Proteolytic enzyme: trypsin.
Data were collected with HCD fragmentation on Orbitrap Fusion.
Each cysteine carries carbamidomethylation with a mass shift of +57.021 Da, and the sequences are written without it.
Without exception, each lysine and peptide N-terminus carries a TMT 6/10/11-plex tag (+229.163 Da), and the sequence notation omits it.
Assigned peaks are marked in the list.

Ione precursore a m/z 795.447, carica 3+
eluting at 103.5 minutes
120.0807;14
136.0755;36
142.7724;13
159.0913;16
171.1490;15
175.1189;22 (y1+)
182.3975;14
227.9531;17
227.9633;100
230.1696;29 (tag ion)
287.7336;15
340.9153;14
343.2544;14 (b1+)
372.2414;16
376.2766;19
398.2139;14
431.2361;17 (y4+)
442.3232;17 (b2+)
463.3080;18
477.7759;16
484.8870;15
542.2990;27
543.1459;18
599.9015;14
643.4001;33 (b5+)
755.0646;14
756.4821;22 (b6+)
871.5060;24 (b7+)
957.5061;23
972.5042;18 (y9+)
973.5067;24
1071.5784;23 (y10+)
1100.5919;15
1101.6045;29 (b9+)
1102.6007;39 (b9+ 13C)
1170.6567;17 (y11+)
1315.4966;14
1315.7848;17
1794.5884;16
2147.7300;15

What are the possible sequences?
LVSGGLDTELVVVDVVEQAGR [0.99]

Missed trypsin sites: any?
None were missed.

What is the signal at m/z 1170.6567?
At m/z 1170.6567: y11+, corresponding to the last 11 residues (VVVDVVEQAGR), charge 1+.

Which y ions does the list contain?
y1, y4, y9, y10 and y11.

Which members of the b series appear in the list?
b1, b2, b5, b6, b7 and b9.